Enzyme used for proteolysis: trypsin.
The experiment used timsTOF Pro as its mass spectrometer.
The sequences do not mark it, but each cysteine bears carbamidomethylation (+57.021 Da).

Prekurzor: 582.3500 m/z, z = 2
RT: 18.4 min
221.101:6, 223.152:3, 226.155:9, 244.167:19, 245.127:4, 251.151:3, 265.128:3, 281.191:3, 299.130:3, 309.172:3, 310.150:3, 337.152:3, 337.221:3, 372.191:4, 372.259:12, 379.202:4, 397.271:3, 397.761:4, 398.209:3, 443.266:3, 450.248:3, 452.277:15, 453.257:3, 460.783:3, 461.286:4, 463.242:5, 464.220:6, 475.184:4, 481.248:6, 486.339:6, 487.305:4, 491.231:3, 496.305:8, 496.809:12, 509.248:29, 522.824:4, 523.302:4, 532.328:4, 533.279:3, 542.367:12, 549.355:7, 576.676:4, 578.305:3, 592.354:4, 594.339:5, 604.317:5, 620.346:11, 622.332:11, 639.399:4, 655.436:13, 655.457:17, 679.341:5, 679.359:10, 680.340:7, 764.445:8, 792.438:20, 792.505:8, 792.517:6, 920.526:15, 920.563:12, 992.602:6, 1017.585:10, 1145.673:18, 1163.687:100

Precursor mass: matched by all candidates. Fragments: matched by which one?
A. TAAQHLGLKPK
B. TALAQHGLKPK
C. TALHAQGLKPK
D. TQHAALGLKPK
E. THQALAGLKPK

(A)
The number of matched b and y ions is 15 for A, 9 for B, 9 for C, 10 for D and 8 for E.

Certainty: 99%
Fragment matches: {"y2": 244.167, "y3": 372.259, "y5": 542.367, "y6": 655.457, "y7": 792.505, "y8": 920.563, "y8^2": 460.783, "y9^2": 496.305, "b4": 372.191, "b5": 509.248, "b6": 622.332, "b7": 679.359, "b8": 792.438, "b9": 920.526, "b10": 1017.585, "y2-H2O": 226.155, "y8-NH3^2": 452.277, "y10-NH3^2": 523.302, "b5-H2O": 491.231, "b6-H2O": 604.317, "a6": 594.339, "a8": 764.445, "parent": 1163.687, "internal AQHL": 450.248}